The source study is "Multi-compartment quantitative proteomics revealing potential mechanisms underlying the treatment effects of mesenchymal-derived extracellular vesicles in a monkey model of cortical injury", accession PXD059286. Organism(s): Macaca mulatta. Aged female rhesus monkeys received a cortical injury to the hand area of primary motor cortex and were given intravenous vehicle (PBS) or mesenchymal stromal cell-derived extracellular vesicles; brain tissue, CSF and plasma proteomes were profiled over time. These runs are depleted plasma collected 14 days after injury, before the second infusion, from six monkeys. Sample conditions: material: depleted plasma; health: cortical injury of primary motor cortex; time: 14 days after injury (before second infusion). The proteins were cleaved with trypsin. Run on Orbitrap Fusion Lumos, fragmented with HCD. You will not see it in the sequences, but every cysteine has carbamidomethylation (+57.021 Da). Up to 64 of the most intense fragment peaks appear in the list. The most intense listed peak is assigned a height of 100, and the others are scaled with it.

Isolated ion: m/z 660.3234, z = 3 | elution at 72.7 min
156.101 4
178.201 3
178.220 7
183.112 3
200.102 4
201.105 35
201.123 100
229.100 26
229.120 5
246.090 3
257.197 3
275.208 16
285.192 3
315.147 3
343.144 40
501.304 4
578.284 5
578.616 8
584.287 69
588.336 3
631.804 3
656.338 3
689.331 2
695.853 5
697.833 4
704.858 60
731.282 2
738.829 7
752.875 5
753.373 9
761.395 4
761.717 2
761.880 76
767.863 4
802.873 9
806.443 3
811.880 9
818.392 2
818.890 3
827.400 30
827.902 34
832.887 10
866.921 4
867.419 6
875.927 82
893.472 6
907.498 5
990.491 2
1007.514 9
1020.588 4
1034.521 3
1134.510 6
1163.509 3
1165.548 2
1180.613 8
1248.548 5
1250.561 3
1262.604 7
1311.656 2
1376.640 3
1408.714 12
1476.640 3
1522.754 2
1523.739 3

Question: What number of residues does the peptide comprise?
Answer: Peptide length = 16 residues.

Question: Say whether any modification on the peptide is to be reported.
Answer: No reportable modification.

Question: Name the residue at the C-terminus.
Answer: Lysine, i.e. K.

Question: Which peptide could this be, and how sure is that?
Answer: DIPMNPMCIYRSPEKK (confidence 99%)

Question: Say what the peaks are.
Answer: 201.105 is int PM-CO; 201.123 is a2+; 229.100 is int PM; 229.120 is b2+; 246.090 is int MN; 257.197 is y2-H2O+; 275.208 is y2+; 343.144 is int PMN; 501.304 is y4+; 584.287 is y14+++; 588.336 is y5+; 656.338 is y10++; 695.853 is y11-H2O++; 704.858 is y11++; 752.875 is y12-H2O++; 753.373 is y12-NH3++; 761.880 is y12++; 818.392 is y13-H2O++; 818.890 is y13-NH3++; 827.400 is y13++; 827.902 is y13++ M+1; 866.921 is y14-H2O++; 867.419 is y14-NH3++; 875.927 is y14++; 907.498 is y7+; 1020.588 is y8+; 1180.613 is y9+; 1311.656 is y10+; 1408.714 is y11+; 1522.754 is y12+
Looks chimeric with: AGALNSNDAFVLK, 2+, precursor 660.35. Ions: 200.102 is b3+; 806.443 is y7+; 893.472 is y8+; 1007.514 is y9+